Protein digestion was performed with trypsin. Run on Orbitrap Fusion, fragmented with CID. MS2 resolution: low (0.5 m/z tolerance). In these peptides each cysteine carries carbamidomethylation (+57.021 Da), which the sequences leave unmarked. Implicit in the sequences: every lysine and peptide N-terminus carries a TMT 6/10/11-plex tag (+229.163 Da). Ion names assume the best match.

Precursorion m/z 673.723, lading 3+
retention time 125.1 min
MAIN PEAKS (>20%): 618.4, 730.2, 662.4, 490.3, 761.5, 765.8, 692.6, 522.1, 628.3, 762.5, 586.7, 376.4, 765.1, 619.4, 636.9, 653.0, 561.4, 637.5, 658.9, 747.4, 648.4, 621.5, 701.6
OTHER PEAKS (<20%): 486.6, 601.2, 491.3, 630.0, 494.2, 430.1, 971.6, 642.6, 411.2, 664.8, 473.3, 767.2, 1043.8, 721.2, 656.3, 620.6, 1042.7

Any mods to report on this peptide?
No, none to report.

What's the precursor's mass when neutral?
Using (m/z − 1.00728) × 3, the mass is 2018.147 Da.

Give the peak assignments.
376.4 y_1 +K, 490.3 y_2 +N, 561.4 y_3 +A, 618.4 y_4 +G, 747.4 y_5 +E, 630.0 y_10^2+, 648.4 b_4, 761.5 b_5 +L, 971.6 b_7 +PL, 486.6 b_7^2+, 1042.7 b_8 +A, 522.1 b_8^2+, 586.7 b_9^2+ +E, 636.9 b_10^2+ +T, 701.6 b_11^2+ +E, 730.2 b_12^2+ +G, 765.8 b_13^2+ +A, 473.3 y_2-NH3, 692.6 b_11-H2O^2+, 491.3 y_2 isotope, 619.4 y_4 isotope, 762.5 b_5 isotope

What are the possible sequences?
FATVLPLAETEGANK 0.99

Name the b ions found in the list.
b4, b5, b7, b8, b9, b10, b11, b12 and b13.

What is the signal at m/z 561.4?
m/z 561.4 = y_3; the last 3 residues (ANK), charge 1+.